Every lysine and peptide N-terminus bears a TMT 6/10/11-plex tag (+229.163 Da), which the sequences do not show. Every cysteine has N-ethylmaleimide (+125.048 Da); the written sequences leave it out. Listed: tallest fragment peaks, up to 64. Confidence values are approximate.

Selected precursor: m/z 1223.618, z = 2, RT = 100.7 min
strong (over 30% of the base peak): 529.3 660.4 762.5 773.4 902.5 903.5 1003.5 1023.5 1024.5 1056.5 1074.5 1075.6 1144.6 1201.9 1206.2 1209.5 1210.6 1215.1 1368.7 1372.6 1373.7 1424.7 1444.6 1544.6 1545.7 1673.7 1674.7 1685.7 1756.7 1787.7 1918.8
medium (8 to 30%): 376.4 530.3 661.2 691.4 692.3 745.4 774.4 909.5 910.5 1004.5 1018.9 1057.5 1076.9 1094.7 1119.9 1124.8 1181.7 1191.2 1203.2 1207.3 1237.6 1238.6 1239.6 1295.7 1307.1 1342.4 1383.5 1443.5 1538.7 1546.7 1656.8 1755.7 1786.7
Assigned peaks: y1 (376.4), y3 (691.4), y4 (762.5), y5 (909.5), y6 (1023.5), y8 (1209.5), y9 (1372.6), y10 (1443.5), y11 (1544.6), y12 (1673.7), y13 (1786.7), b3 (529.3), b4 (660.4), b5 (773.4), b6 (902.5), b7 (1003.5), b8 (1074.5), b9 (1237.6), b14 (1755.7), a5 (745.4), a13 or y12-NH3 (1656.8), b3 M+1 (530.3), b4 M+1 (661.2), b5 M+1 (774.4), b6 M+1 (903.5), y5 M+1 (910.5), b7 M+1 (1004.5), y6 M+1 (1024.5), y8 M+1 (1210.6)
Match: LGEMIETAYGENFACSK, probability 0.90
Modifications: only the fixed ones
Chemical formula: C102[13C]8H170N22[15N]2O34S2
Bond coverage: 12 of 16
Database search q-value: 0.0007
Taxon: Mus musculus
Observed mass: 2445.221 Da
Stretches of unproven order: L1-E3, G10-E11, C15-S16

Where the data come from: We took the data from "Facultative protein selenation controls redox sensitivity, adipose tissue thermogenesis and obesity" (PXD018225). Sample origin: Mus musculus. Cleaved with trypsin. How were the spectra acquired? On LTQ Orbitrap Velos, using CID. MS2 resolution: low (0.5 m/z tolerance).